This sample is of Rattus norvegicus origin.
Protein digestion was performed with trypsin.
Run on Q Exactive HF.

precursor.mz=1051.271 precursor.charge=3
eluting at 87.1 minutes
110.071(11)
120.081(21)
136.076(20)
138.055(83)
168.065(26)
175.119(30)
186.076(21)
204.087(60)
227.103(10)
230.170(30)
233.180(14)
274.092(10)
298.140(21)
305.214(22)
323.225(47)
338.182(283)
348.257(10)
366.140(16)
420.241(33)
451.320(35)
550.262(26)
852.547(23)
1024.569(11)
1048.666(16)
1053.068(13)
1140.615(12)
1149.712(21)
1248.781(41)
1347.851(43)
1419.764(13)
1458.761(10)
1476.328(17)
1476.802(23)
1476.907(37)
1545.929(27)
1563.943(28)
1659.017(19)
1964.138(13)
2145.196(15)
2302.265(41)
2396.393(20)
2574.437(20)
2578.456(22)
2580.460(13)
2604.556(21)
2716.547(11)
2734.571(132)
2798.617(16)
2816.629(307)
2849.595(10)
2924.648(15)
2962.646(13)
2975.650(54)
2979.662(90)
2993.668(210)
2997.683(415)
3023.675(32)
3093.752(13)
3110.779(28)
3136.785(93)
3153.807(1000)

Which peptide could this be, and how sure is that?
1. (tmtpro)-DK(tmtpro)PVTVVQSIGTEVIGTLRPDYR (prob. 99%)

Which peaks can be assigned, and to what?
{"immonium Y": 136.076, "y1": 175.119, "cleaved tag": 305.214, "y2": 338.182, "b1": 420.241, "y4": 550.262, "b2": 852.547, "b4": 1048.666, "b5": 1149.712, "b6": 1248.781, "b7": 1347.851, "y12": 1419.764, "y13-H2O": 1458.761}

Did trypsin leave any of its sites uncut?
There are none.

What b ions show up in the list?
b1, b2, b4, b5, b6 and b7.

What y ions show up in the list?
y1, y2, y4 and y12.

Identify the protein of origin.
Hepatic and glial cell adhesion molecule (Hepacam, A0A8I6B3X3), residues 74 to 96; it is shared, with other genes numbering 1.